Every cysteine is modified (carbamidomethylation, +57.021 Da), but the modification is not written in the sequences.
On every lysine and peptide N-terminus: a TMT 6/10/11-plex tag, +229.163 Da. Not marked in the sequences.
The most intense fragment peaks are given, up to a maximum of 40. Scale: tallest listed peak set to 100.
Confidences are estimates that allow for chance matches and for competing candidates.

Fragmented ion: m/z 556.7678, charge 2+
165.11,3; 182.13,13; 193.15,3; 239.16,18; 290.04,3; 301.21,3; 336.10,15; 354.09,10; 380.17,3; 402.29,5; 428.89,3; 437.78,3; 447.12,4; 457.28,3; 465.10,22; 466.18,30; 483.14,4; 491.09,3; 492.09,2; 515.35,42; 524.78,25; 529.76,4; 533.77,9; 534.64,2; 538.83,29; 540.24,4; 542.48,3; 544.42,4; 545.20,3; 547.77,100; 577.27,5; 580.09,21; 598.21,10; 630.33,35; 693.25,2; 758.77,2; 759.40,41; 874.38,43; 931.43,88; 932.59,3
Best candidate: ATIDEDGY [0.99]
Mods: only the fixed ones | Molecular formula: C45[13C]4H74N9[15N]O19 | Theoretical neutral mass: 1111.5236 Da | Precursor error: -2.3 ppm | Matched intensity: 76% | Bonds covered: 7 of 7 | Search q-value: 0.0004 | Protein: medium-chain acyl-CoA ligase (Acsm1, A0A0G2K125) | Organism: Rattus norvegicus | Measured neutral mass: 1111.521 Da | Peptide ends: one end was not made by the enzyme | Order not fixed by the main ion series: none
Peaks accounted for:
182.13,y1+
239.16,y2+
301.21,b1+
336.10,y3-H2O+
354.09,y3+
402.29,b2+
465.10,y4-H2O+
483.14,y4+
515.35,b3+
547.77,p-H2O++
580.09,y5-H2O+
598.21,y5+
630.33,b4+
693.25,y6-H2O+
759.40,b5+
874.38,b6+
931.43,b7+
932.59,b7+ iso1

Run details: The biological material was derived from Rattus norvegicus. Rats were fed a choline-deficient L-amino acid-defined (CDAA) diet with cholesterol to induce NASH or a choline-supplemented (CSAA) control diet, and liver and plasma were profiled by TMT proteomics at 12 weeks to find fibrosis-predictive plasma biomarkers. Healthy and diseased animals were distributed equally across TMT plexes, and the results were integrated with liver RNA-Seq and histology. Recorded for this sample: strain: Han Wistar (RjHan:WI); time: 12 weeks on diet; diet: CDAA and CSAA animals mixed in one TMT plex. Digestion protease: trypsin. MS2 spectra: CID, acquired on Orbitrap Fusion Lumos. MS2 resolution: low (0.5 m/z tolerance).